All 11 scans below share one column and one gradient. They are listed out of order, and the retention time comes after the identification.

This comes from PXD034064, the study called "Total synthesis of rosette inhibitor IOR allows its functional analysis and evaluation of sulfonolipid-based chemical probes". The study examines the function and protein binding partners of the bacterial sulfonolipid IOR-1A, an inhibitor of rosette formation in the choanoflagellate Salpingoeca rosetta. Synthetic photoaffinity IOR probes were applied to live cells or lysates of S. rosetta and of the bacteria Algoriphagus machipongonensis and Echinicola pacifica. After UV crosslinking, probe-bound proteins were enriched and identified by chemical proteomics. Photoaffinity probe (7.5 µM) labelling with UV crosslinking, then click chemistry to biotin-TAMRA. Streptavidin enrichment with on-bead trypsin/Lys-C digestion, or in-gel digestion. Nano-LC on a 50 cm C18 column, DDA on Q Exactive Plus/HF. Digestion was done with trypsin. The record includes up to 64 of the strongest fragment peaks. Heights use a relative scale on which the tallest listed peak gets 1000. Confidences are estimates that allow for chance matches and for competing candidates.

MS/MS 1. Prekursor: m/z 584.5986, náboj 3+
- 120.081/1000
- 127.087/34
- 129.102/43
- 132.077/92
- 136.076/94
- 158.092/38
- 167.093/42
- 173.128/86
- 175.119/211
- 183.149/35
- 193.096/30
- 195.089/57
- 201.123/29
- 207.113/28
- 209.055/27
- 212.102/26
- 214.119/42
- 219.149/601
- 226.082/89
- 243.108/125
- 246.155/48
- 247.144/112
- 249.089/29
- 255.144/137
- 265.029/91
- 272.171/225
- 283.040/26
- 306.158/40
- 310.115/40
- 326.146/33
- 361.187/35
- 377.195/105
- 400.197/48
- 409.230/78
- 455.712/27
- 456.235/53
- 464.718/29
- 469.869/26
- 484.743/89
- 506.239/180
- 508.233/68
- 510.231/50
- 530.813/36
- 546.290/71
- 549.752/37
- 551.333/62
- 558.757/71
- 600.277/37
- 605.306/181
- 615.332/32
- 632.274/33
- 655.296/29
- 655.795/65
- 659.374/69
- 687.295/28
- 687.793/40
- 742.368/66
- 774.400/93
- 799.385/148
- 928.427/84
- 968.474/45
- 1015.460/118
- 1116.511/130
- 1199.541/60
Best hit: FVNQM(+15.99)TSEGHVEAMR (confidence 99%)
Annotation:
175.119,y1 +R
306.158,y2 +M
377.195,y3 +A
506.239,y4 +E
605.306,y5 +V
742.368,y6 +H
799.385,y7 +G
400.197,y7^2
928.427,y8 +E
464.718,y8^2
1015.460,y9 +S
508.233,y9^2
1116.511,y10 +T
558.757,y10^2
632.274,y11^2 +M(+15.99)
247.144,b2 +FV
361.187,b3 +N
158.092,y1-NH3
455.712,y8-H2O^2
549.752,y10-H2O^2
1199.541,y11-CH4SO
600.277,y11-CH4SO^2
687.295,y12-H2O^2
687.793,y12-NH3^2
219.149,a2
167.093,internal GH-CO
195.089,internal GH
214.119,internal VN
243.108,internal NQ
249.089,internal M(+15.99)T
120.081,immonium F
Retention time: 31.2 min

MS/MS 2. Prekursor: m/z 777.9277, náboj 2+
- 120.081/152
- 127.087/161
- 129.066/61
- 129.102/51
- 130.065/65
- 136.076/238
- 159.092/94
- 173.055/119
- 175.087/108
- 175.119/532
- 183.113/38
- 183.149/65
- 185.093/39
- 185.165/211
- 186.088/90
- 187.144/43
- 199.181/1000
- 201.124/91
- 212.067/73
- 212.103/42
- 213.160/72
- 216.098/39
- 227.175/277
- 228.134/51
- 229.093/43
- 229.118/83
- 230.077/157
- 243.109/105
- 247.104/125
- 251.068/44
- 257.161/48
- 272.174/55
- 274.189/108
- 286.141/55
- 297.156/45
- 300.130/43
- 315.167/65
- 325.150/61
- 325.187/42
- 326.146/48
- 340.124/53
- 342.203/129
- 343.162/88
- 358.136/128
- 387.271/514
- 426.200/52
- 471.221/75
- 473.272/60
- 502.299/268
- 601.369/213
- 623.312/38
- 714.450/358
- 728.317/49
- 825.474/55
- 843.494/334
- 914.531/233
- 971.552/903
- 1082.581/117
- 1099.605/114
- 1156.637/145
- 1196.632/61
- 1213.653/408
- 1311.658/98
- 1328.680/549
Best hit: LLDGGQGAELVDLVR (confidence 99%)
Annotation:
175.119,y1 +R
274.189,y2 +V
387.271,y3 +L
502.299,y4 +D
601.369,y5 +V
714.450,y6 +L
843.494,y7 +E
914.531,y8 +A
971.552,y9 +G
1099.605,y10 +Q
1156.637,y11 +G
1213.653,y12 +G
1328.680,y13 +D
227.175,b2 +LL
342.203,b3 +D
257.161,y2-NH3
1082.581,y10-NH3
1196.632,y12-NH3
1311.658,y13-NH3
623.312,b7-H2O
199.181,a2
129.066,internal GA
173.055,internal DG
185.165,internal LV-CO
186.088,internal GQ
201.124,internal LD-CO
213.160,internal LV
229.118,internal LD
230.077,internal DGG
243.109,internal GGQ
286.141,internal LDG
300.130,internal GGQG
343.162,internal LDGG
358.136,internal DGGQ
Retention time: 74.7 min

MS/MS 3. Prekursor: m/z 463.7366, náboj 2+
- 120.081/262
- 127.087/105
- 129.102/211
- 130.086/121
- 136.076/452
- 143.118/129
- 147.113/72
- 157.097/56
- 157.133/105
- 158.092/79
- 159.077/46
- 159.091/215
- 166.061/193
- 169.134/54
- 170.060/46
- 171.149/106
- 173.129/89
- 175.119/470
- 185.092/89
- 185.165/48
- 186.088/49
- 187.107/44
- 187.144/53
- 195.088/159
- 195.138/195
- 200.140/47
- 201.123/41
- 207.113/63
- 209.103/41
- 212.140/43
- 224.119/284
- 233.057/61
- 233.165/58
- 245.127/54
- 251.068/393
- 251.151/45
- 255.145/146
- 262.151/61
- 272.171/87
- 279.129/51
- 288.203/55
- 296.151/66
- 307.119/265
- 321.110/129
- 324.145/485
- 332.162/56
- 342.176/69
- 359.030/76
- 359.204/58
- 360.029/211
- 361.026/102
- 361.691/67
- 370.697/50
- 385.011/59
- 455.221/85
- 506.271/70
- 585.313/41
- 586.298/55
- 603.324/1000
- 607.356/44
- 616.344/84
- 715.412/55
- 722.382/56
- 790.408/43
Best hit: WHPFSPR (confidence 99%)
Annotation:
175.119,y1 +R
272.171,y2 +P
359.204,y3 +S
506.271,y4 +F
603.324,y5 +P
370.697,y6^2 +H
324.145,b2 +WH
158.092,y1-NH3
255.145,y2-NH3
342.176,y3-NH3
245.127,y4-NH3^2
585.313,y5-H2O
586.298,y5-NH3
722.382,y6-H2O
361.691,y6-H2O^2
296.151,a2
455.221,p-NH3^2
157.097,internal SP-CO
185.092,internal SP
332.162,internal PFS
120.081,immonium F
159.091,immonium W
Retention time: 36.1 min

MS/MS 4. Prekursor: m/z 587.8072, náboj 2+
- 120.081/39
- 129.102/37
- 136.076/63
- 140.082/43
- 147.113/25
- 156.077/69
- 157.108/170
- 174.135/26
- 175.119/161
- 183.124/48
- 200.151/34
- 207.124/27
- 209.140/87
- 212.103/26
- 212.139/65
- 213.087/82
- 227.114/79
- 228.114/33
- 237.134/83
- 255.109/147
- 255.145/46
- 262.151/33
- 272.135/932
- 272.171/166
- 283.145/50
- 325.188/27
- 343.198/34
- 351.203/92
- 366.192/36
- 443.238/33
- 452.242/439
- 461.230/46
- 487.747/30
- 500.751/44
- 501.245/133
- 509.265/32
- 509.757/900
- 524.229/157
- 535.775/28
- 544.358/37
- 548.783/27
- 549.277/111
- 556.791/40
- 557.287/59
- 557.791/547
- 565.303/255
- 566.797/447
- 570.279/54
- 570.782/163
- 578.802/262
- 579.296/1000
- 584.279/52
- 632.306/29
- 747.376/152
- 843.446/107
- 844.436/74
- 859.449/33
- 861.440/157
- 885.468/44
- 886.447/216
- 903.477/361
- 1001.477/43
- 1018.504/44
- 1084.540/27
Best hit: RDPTNYRPR (confidence 99%)
Annotation:
175.119,y1 +R
272.171,y2 +P
903.477,y7
452.242,y7^2
1018.504,y8 +D
509.757,y8^2
272.135,b2 +RD
584.279,b5 +PTN
500.751,b8^2 +YRP
157.108,y1-H2O
255.145,y2-NH3
885.468,y7-H2O
886.447,y7-NH3
443.238,y7-H2O^2
1001.477,y8-NH3
501.245,y8-NH3^2
255.109,b2-NH3
578.802,p-H2O^2
579.296,p-NH3^2
213.087,internal DP
136.076,immonium Y
Retention time: 17.0 min

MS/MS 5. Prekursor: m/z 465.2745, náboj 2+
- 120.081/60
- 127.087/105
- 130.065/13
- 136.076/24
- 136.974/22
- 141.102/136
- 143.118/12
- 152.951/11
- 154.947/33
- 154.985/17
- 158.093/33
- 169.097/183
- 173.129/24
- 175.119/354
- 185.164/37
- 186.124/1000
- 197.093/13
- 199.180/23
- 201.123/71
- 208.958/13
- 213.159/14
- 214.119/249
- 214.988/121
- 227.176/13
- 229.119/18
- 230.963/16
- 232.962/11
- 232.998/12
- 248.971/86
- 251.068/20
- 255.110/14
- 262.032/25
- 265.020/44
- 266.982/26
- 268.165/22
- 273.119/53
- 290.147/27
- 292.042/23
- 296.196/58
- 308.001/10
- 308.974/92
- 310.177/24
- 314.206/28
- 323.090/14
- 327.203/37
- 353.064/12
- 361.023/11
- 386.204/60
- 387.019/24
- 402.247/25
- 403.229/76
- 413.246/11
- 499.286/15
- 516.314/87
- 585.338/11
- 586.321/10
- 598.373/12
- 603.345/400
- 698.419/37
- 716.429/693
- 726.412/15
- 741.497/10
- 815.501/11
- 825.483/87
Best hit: NVLSLLDR (confidence 99%)
Annotation:
175.119,y1 +R
290.147,y2 +D
403.229,y3 +L
516.314,y4 +L
603.345,y5 +S
716.429,y6 +L
815.501,y7 +V
214.119,b2 +NV
327.203,b3 +L
158.093,y1-NH3
273.119,y2-NH3
386.204,y3-NH3
499.286,y4-NH3
585.338,y5-H2O
586.321,y5-NH3
698.419,y6-H2O
197.093,b2-NH3
310.177,b3-NH3
186.124,a2
173.129,internal LS-CO
185.164,internal VL-CO
199.180,internal LL-CO
201.123,internal LS
213.159,internal VL
227.176,internal LL
229.119,internal LD
296.196,internal LSL-H2O
314.206,internal LSL
Retention time: 65.0 min

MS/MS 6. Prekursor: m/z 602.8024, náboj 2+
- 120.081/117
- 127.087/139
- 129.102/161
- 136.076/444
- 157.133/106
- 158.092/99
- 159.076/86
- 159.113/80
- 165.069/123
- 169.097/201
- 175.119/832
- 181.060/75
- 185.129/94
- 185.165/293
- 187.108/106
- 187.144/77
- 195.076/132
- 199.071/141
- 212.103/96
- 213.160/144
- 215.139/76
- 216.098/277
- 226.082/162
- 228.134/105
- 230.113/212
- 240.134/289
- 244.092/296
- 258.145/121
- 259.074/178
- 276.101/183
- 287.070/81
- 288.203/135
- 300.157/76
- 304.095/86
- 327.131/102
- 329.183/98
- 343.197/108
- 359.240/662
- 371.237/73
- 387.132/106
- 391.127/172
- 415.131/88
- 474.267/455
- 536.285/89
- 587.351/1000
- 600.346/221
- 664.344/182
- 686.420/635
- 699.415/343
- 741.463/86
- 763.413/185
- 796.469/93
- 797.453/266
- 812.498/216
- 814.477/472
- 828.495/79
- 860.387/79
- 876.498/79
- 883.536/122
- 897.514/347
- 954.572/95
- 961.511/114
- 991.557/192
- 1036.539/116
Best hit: NEM(+15.99)QVLDAIR (confidence 99%)
Annotation:
175.119,y1 +R
288.203,y2 +I
359.240,y3 +A
474.267,y4 +D
587.351,y5 +L
686.420,y6 +V
814.477,y7 +Q
961.511,y8 +M(+15.99)
244.092,b2 +NE
391.127,b3 +M(+15.99)
158.092,y1-NH3
796.469,y7-H2O
797.453,y7-NH3
897.514,y8-CH4SO
226.082,b2-H2O
327.131,b3-CH4SO
216.098,a2
157.133,internal AI-CO
185.129,internal AI
185.165,internal VL-CO
213.160,internal VL
228.134,internal QV
276.101,internal M(+15.99)Q
300.157,internal LDA
Retention time: 51.0 min

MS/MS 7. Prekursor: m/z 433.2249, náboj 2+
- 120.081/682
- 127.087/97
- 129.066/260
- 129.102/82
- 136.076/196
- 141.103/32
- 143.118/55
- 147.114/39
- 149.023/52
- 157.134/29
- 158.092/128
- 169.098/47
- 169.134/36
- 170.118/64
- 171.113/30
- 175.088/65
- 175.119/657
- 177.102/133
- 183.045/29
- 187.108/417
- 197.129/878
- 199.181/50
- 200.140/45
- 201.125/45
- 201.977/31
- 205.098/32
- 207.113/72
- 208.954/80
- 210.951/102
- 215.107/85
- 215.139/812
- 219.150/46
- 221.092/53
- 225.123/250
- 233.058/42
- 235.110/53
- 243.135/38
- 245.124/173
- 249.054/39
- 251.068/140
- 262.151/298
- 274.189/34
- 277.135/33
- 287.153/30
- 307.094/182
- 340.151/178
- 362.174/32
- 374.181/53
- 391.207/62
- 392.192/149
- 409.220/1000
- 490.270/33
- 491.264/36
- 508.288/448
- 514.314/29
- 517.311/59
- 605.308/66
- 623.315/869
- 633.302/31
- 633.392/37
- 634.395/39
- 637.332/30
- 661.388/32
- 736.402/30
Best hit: EIDVFSR (confidence 99%)
Annotation:
175.119,y1 +R
262.151,y2 +S
409.220,y3 +F
508.288,y4 +V
623.315,y5 +D
736.402,y6 +I
243.135,b2 +EI
158.092,y1-NH3
245.124,y2-NH3
391.207,y3-H2O
392.192,y3-NH3
491.264,y4-NH3
605.308,y5-H2O
225.123,b2-H2O
340.151,b3-H2O
215.139,a2
207.113,internal FS-CO
235.110,internal FS
362.174,internal DVF
120.081,immonium F
Retention time: 50.6 min

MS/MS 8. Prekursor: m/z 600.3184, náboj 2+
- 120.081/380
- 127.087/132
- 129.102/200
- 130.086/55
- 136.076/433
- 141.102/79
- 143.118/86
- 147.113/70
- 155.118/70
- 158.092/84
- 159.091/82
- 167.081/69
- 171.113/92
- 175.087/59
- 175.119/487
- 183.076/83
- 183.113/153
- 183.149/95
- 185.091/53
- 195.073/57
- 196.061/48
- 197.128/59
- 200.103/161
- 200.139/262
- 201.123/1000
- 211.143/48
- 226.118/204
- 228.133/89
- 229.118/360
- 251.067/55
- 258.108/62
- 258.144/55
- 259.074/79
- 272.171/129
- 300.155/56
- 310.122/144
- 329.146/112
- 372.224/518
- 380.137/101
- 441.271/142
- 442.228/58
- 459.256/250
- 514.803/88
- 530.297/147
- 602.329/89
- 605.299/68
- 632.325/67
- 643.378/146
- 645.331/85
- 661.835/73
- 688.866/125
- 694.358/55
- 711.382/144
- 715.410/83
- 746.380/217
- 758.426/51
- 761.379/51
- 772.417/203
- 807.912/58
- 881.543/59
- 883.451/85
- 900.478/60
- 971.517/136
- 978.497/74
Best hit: DIAQELASPQK (confidence 99%)
Annotation:
147.113,y1 +K
372.224,y3 +PQ
459.256,y4 +S
530.297,y5 +A
643.378,y6 +L
772.417,y7 +E
900.478,y8 +Q
971.517,y9 +A
229.118,b2 +DI
300.155,b3 +A
129.102,y1-H2O
130.086,y1-NH3
258.144,y2-NH3
442.228,y4-NH3
883.451,y8-NH3
201.123,a2
329.146,internal AQE
Retention time: 51.0 min

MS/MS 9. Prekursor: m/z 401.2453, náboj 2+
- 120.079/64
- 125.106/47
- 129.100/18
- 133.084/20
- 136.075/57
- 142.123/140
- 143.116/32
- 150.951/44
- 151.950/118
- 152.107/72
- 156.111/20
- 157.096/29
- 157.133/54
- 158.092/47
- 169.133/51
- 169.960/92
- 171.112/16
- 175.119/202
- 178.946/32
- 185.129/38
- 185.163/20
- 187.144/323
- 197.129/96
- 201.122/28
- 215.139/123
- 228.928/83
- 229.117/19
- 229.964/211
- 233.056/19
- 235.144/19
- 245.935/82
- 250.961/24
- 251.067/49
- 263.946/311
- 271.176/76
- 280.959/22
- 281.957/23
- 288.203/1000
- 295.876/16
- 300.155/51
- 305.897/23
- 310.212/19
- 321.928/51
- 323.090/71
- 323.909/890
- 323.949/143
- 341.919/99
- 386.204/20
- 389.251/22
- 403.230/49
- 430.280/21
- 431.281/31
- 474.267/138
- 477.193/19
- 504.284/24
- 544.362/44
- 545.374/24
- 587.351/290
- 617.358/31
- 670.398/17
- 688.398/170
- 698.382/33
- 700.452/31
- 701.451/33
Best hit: LTLADIR (confidence 95%)
Annotation:
175.119,y1 +R
288.203,y2 +I
403.230,y3 +D
474.267,y4 +A
587.351,y5 +L
688.398,y6 +T
215.139,b2 +LT
158.092,y1-NH3
271.176,y2-NH3
386.204,y3-NH3
197.129,b2-H2O
310.212,b3-H2O
187.144,a2
157.133,internal LA-CO
185.129,internal LA
201.122,internal DI-CO
229.117,internal DI
300.155,internal LAD
Retention time: 53.5 min

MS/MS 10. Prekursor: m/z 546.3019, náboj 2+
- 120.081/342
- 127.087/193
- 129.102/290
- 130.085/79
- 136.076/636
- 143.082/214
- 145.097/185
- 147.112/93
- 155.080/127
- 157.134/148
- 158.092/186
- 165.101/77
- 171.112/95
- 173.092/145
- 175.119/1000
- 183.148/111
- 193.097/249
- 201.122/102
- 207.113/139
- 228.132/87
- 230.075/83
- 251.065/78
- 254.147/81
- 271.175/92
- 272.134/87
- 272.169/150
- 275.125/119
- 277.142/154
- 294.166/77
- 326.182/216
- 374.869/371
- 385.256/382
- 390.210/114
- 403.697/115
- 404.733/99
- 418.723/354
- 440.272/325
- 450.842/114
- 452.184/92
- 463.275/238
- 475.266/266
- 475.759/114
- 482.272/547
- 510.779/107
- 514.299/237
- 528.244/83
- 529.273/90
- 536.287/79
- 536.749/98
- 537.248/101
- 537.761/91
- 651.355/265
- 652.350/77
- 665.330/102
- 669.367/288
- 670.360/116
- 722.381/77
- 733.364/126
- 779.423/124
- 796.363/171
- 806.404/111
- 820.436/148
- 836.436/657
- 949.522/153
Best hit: AALGGAHEPLR (confidence 99%)
Annotation:
175.119,y1 +R
385.256,y3 +PL
514.299,y4 +E
651.355,y5 +H
326.182,y5^2
779.423,y7 +GA
390.210,y7^2
836.436,y8 +G
418.723,y8^2
949.522,y9 +L
475.266,y9^2
510.779,y10^2 +A
143.082,b2 +AA
158.092,y1-NH3
271.175,y2-NH3
228.132,internal LGG
Retention time: 25.1 min

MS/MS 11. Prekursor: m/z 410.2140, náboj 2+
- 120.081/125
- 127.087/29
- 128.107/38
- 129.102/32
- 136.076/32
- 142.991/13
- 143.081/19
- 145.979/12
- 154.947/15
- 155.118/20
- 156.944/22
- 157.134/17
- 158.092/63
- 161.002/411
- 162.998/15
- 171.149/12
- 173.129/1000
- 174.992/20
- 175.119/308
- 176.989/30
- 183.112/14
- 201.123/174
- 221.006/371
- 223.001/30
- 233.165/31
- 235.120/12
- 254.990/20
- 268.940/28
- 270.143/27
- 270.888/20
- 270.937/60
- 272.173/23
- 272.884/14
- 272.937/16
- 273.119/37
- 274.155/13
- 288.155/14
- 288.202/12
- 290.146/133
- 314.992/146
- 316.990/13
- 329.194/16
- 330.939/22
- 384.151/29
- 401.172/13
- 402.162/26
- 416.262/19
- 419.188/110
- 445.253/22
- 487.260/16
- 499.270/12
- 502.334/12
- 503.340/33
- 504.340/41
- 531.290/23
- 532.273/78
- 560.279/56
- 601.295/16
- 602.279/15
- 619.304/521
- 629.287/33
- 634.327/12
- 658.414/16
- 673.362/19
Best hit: SLSIEDR (confidence 99%)
Annotation:
175.119,y1 +R
290.146,y2 +D
419.188,y3 +E
532.273,y4 +I
619.304,y5 +S
201.123,b2 +SL
288.155,b3 +S
158.092,y1-NH3
273.119,y2-NH3
402.162,y3-NH3
601.295,y5-H2O
602.279,y5-NH3
183.112,b2-H2O
270.143,b3-H2O
173.129,a2
Retention time: 30.4 min